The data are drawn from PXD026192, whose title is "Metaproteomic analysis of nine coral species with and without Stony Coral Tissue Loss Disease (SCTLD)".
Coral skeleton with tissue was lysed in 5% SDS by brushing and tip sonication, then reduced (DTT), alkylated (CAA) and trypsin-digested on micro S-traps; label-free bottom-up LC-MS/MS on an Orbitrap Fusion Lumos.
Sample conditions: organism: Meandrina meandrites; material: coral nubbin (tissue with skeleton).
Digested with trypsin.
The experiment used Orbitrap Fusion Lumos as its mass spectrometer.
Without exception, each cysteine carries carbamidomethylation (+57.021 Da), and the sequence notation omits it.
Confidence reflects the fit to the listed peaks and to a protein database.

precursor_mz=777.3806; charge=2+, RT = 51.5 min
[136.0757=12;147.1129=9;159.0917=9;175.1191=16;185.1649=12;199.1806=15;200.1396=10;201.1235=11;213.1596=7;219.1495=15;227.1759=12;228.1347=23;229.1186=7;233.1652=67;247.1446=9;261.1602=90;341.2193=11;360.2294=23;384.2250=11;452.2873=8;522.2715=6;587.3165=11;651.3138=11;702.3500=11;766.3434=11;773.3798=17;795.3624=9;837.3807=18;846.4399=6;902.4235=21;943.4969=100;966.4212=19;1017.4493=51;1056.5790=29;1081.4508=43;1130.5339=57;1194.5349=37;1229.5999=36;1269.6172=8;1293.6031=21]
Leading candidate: IFVLDEADEM[Oxidation]LSR, 99%
Molecular formula: C67H108N16O24S | Monoisotopic mass: 1552.7443 Da | Precursor mass error: +1.5 ppm | Matched intensity: 68% | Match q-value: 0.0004 | Precursor neutral mass: 1552.747 Da
Assignments:
[136.0757=12 ?;147.1129=9 ?;159.0917=9 ?;175.1191=16 y1;185.1649=12 int. VL-CO;199.1806=15 ?;200.1396=10 ?;201.1235=11 int. LS;213.1596=7 int. VL;219.1495=15 int. FV-CO;227.1759=12 ?;228.1347=23 ?;229.1186=7 int. LD;233.1652=67 a2;247.1446=9 int. FV;261.1602=90 b2;341.2193=11 ?;360.2294=23 b3;384.2250=11 ?;452.2873=8 ?;522.2715=6 y4;587.3165=11 y5-CH4SO;651.3138=11 y5;702.3500=11 ?;766.3434=11 y6;773.3798=17 y7-CH4SO;795.3624=9 ?;837.3807=18 y7;846.4399=6 ?;902.4235=21 y8-CH4SO;943.4969=100 ?;966.4212=19 y8;1017.4493=51 y9-CH4SO;1056.5790=29 ?;1081.4508=43 y9;1130.5339=57 y10-CH4SO;1194.5349=37 y10;1229.5999=36 y11-CH4SO;1269.6172=8 ?;1293.6031=21 y11]